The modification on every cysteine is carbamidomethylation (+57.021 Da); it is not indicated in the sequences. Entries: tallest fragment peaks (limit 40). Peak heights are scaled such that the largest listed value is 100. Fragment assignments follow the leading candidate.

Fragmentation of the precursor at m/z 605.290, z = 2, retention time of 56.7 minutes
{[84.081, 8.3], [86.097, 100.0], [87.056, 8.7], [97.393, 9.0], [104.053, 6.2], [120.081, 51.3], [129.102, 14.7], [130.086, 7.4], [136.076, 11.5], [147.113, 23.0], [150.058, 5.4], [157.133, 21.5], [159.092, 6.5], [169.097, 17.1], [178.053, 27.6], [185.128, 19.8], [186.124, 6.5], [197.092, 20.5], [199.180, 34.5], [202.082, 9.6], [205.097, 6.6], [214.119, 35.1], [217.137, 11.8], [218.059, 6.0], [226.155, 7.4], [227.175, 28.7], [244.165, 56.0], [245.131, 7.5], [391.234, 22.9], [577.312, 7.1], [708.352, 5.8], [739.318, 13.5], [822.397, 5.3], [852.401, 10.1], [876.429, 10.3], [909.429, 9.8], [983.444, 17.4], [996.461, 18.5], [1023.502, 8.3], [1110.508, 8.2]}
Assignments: {"147.113": "y1", "244.165": "y2", "391.234": "y3", "577.312": "y4", "708.352": "y5", "822.397": "y6", "909.429": "y7", "996.461": "y8", "1110.508": "y9", "214.119": "b2", "129.102": "y1-H2O", "130.086": "y1-NH3", "226.155": "y2-H2O", "197.092": "b2-NH3", "186.124": "a2", "202.082": "int. NS", "245.131": "int. FP", "84.081": "immonium K-NH3", "87.056": "immonium N", "104.053": "immonium M", "120.081": "immonium F", "159.092": "immonium W"}
Top hit: VNSSNMWFPK
Confidence: 99%
Runners-up: none
Chemical formula: C55H80N14O15S; Backbone bonds with an ion: 9 of 9; Protein match: Uncharacterized protein (PLOB_00044627, A0ABN8PKS5); Location: 80-89; Organism: Porites lobata; Neutral mass: 1208.565 Da; Specificity: one end was not made by the enzyme

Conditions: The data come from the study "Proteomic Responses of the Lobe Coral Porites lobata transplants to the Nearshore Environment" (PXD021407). Source species: Porites lobata. Sample details: material: coral fragment; extract: host S9 post-mitochondrial protein fraction, tryptic digest. Proteins were digested with trypsin. Fragmentation: HCD; instrument: Q Exactive.